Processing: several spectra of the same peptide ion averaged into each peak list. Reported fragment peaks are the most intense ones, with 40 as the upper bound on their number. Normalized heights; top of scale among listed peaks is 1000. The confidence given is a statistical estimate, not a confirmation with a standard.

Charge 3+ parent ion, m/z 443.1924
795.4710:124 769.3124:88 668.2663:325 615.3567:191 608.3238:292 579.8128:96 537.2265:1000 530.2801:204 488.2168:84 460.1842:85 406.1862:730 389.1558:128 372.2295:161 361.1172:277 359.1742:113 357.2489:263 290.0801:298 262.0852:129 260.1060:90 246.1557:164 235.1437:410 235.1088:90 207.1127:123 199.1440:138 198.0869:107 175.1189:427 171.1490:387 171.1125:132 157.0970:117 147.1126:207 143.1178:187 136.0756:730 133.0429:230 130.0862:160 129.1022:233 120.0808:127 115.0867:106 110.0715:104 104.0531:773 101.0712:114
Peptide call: VVC[Carbamidomethyl]EATMMC[Carbamidomethyl]AR
Posterior probability: 99%
Next best: n/a
Chemical formula: C51H90N16O17S4; Share of listed intensity explained: 56%; Bonds covered: 9 of 10; Protein match: 3-hydroxyacyl-[acyl-carrier-protein] dehydratase FabZ (fabZ, P0A6Q6); Stretches of unproven order: none
Peak assignments: 104.05: Imm-M; 133.04: Imm-C(cam); 171.15: a(2); 175.12: y(1); 199.14: b(2); 246.16: y(2); 260.11: internal VC[Carbamidomethyl]; 262.09: internal C[Carbamidomethyl]E-28; 290.08: internal C[Carbamidomethyl]E; 359.17: b(3); 361.12: internal C[Carbamidomethyl]EA; 389.16: y(3)-17; 406.19: y(3); 460.18: internal VC[Carbamidomethyl]EA; 488.22: b(4); 537.23: y(4); 668.27: y(5); 769.31: y(6)

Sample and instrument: Sample origin: Escherichia coli. Fragmentation = HCD.